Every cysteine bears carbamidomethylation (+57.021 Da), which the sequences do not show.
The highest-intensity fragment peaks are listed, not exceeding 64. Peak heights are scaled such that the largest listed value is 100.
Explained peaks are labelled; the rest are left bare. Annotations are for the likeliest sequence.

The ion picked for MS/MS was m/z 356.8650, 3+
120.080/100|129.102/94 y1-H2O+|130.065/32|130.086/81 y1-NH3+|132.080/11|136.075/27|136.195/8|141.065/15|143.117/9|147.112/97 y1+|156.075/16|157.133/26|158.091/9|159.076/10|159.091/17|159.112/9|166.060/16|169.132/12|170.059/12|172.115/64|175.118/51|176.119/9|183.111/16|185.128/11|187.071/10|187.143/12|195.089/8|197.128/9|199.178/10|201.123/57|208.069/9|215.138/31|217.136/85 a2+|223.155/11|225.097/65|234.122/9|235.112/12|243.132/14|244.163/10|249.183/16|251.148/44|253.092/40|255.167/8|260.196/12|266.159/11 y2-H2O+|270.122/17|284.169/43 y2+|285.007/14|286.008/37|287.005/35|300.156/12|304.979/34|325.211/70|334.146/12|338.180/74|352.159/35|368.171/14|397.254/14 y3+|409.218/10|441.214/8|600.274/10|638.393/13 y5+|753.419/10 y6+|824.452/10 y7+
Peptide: MIADLQLHK
Chance of being right: 0.99
Elemental formula: C47H81N13O13S; Theoretical neutral mass: 1067.5798 Da; Precursor error: -6.1 ppm; Matched intensity: 27%; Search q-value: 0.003; Observed mass: 1067.573 Da

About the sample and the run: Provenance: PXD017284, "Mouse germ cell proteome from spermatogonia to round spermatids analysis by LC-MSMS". The sample material stems from Mus musculus. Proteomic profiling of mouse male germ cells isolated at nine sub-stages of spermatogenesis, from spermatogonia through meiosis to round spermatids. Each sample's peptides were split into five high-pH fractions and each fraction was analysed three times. Sample conditions: material: male germ cells; fraction: fraction 3. Enzyme used for proteolysis: trypsin. Spectra were acquired by HCD fragmentation; the instrument was Q Exactive HF.